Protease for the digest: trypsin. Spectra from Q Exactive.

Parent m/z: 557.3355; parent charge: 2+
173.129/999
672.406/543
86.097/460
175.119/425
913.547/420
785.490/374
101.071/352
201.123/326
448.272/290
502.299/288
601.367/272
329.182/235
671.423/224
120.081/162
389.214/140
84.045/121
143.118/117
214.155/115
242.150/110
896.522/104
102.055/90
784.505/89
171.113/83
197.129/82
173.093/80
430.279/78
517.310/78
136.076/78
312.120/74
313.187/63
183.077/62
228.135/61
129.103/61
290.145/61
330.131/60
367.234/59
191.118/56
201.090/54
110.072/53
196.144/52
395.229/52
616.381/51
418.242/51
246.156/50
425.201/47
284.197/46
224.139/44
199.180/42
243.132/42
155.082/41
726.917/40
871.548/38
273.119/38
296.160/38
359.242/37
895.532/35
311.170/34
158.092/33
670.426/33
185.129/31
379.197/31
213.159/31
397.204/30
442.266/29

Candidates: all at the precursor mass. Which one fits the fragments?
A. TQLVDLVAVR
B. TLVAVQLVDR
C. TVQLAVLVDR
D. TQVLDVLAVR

C; TVQLAVLVDR.

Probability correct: 0.99
Labelled peaks:
y1	175.12
y2	290.15
y3	389.21
y4	502.30
y5	601.37
y6	672.41
y7	785.49
y8	913.55
b2	201.12
b3	329.18
b4	442.27
y1-NH3	158.09
y2-NH3	273.12
y8-H2O	895.53
y8-NH3	896.52
y8-H2O(2+)	448.27
b3-H2O	311.17
a2	173.13
int. AV-CO	143.12
int. AV	171.11
int. LA	185.13
int. VL	213.16
int. QL-CO	214.16
int. VQ	228.14
int. QL	242.15
int. LAV	284.20
int. QLA	313.19
Q-NH3 immonium	84.05
L/I immonium	86.10
Q immonium	101.07